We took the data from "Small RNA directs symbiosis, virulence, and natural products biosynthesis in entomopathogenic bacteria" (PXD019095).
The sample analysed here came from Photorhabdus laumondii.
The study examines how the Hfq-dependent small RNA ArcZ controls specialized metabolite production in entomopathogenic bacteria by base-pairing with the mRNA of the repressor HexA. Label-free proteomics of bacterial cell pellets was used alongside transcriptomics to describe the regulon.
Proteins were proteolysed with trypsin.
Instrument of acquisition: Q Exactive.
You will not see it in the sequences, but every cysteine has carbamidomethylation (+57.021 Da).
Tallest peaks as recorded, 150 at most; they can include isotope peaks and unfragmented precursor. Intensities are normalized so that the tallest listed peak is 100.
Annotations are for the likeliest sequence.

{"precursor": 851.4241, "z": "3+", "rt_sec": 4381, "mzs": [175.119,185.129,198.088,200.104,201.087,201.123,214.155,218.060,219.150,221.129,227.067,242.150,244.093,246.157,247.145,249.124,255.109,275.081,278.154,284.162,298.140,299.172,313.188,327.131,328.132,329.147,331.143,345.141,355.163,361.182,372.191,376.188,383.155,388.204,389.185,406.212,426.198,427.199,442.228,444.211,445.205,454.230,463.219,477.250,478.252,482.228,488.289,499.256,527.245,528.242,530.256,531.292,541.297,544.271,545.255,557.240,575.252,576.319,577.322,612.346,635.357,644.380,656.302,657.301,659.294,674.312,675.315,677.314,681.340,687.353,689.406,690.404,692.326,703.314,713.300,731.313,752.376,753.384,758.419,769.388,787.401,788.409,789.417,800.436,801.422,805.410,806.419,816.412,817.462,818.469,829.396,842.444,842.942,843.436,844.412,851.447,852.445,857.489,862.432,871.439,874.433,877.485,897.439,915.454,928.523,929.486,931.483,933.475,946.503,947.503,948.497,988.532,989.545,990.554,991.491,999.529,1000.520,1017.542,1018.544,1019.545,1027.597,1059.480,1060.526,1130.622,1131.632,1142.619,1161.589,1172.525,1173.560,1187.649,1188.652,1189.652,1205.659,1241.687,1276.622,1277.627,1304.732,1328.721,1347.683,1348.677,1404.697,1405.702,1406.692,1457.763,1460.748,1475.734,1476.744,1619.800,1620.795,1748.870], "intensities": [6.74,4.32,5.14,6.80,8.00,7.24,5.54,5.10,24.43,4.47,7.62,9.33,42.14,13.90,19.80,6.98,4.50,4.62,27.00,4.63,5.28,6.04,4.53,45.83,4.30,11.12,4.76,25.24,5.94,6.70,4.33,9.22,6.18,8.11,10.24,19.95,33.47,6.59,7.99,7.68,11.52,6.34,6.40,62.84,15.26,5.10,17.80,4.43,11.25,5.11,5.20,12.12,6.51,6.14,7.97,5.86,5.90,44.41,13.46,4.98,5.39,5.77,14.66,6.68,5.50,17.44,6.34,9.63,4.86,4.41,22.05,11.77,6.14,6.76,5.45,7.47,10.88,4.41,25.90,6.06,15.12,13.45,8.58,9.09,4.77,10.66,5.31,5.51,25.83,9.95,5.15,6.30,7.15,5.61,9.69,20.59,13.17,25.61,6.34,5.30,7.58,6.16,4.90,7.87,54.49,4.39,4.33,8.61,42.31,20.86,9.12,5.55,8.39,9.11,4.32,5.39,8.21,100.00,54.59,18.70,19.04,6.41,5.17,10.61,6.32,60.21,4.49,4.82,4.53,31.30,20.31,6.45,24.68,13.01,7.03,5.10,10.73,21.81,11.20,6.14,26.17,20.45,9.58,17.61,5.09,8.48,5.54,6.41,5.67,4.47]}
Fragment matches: 278.154 (y2), 406.212 (y3), 477.250 (y4), 576.319 (y5), 689.406 (y6), 817.462 (y7), 946.503 (y8), 1017.542 (y9), 1130.622 (y10), 1187.649 (y11), 1347.683 (y12), 1404.697 (y13), 1475.734 (y14), 1619.800 (y16), 874.433 (y18 2+), 244.093 (b2), 345.141 (b3), 444.211 (b4), 545.255 (b5), 692.326 (b6), 805.410 (b7), 862.432 (b8), 933.475 (b9), 388.204 (y3-H2O), 389.185 (y3-NH3), 800.436 (y7-NH3), 929.486 (y8-NH3), 999.529 (y9-H2O), 1000.520 (y9-NH3), 227.067 (b2-NH3), 327.131 (b3-H2O), 426.198 (b4-H2O), 527.245 (b5-H2O), 674.312 (b6-H2O), 787.401 (b7-H2O), 915.454 (b9-H2O), 1276.622 (parent 2+), 185.129 (int IA), 200.104 (int AQ), 201.087 (int AE), 201.123 (int TV), 214.155 (int QI-CO), 218.060 (int GC), 221.129 (int TF-CO), 242.150 (int QI), 249.124 (int TF), 275.081 (int GCG), 299.172 (int VAQ), 329.147 (int AEQ), 331.143 (int CGI), 442.228 (int IAEQ), 328.132 (b3-H2O isotope), 427.199 (b4-H2O isotope), 478.252 (y4 isotope), 528.242 (b5-H2O isotope), 577.322 (y5 isotope), 675.315 (b6-H2O isotope), 690.404 (y6 isotope), 788.409 (b7-H2O isotope), 789.417 (b7-H2O 2nd isotope), 806.419 (b7 isotope), 818.469 (y7 isotope), 947.503 (y8 isotope), 948.497 (y8 2nd isotope), 1018.544 (y9 isotope), 1019.545 (y9 2nd isotope), 1131.632 (y10 isotope), 1188.652 (y11 isotope), 1189.652 (y11 2nd isotope), 1348.677 (y12 isotope), 1405.702 (y13 isotope), 1406.692 (y13 2nd isotope), 1476.744 (y14 isotope), 1620.795 (y16 isotope)
Top candidate: DQTVTFLGAGSAGCGIAEQIVAQMK, 99%
Formula: C108H178N30O37S2
Error: +3.7 ppm
Share of listed intensity explained: 60%
Bond coverage: 21 of 24
Protein match: NAD-dependent malic enzyme (maeA, Q7N6K4)
Location: 295-319
Protein's organism: Photorhabdus laumondii
Observed mass: 2551.250 Da
Order not fixed by the main ion series: D1-Q2, G10-S11, M24-K25